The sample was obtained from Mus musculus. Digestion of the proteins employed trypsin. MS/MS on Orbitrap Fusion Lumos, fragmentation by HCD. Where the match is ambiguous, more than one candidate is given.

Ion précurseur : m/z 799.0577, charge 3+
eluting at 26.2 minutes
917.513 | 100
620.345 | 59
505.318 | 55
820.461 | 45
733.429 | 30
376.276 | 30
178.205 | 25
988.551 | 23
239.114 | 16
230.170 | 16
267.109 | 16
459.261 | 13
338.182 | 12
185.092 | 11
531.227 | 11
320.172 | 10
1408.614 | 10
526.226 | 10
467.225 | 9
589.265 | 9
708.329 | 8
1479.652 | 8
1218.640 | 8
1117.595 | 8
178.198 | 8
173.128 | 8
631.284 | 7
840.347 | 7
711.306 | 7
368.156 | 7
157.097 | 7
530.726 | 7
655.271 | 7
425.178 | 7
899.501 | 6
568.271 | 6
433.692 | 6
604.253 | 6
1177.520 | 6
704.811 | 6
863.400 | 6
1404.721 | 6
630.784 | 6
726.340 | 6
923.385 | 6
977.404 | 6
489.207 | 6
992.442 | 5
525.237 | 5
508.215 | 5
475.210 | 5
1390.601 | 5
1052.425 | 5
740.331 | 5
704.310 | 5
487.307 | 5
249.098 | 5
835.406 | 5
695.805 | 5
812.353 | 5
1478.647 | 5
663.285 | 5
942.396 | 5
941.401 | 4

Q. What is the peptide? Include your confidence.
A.
- VTHETSAHEGQTEAPSIDEK[+229.1629] | very strong, 99%

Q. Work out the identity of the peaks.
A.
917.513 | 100 y6
620.345 | 59 y3
505.318 | 55 y2
820.461 | 45 y5
733.429 | 30 y4
376.276 | 30 y1
178.205 | 25 ?
988.551 | 23 y7
239.114 | 16 int(TH)
230.170 | 16 whole tag
267.109 | 16 int(HE)
459.261 | 13 y6++
338.182 | 12 b3
185.092 | 11 int(PS)
531.227 | 11 ?
320.172 | 10 b3-H2O
1408.614 | 10 ?
526.226 | 10 ?
467.225 | 9 b4
589.265 | 9 b11++
708.329 | 8 b7-H2O
1479.652 | 8 b14 M+1
1218.640 | 8 y9
1117.595 | 8 y8
178.198 | 8 ?
173.128 | 8 a2
631.284 | 7 b12-H2O++ M+1
840.347 | 7 ?
711.306 | 7 ?
368.156 | 7 int(THE)
157.097 | 7 int(PS-CO)
530.726 | 7 ?
655.271 | 7 ?
425.178 | 7 int(SAHE)
899.501 | 6 y6-H2O
568.271 | 6 b5
433.692 | 6 ?
604.253 | 6 ?
1177.520 | 6 b11
704.811 | 6 b13++ M+1
863.400 | 6 b8
1404.721 | 6 ?
630.784 | 6 b12-H2O++
726.340 | 6 b7
923.385 | 6 ?
977.404 | 6 ?
489.207 | 6 ?
992.442 | 5 b9
525.237 | 5 b10++
508.215 | 5 ?
475.210 | 5 ?
1390.601 | 5 ?
1052.425 | 5 ?
740.331 | 5 ?
704.310 | 5 b13++
487.307 | 5 y2-H2O
249.098 | 5 int(HE-H2O)
835.406 | 5 a8
695.805 | 5 ?
812.353 | 5 ?
1478.647 | 5 b14
663.285 | 5 ?
942.396 | 5 ?
941.401 | 4 ?

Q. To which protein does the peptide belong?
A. Ubiquitin carboxyl-terminal hydrolase isozyme L3 (Uchl3, Q9JKB1), residues 146 to 165 (not unique: other genes encoding it, 1).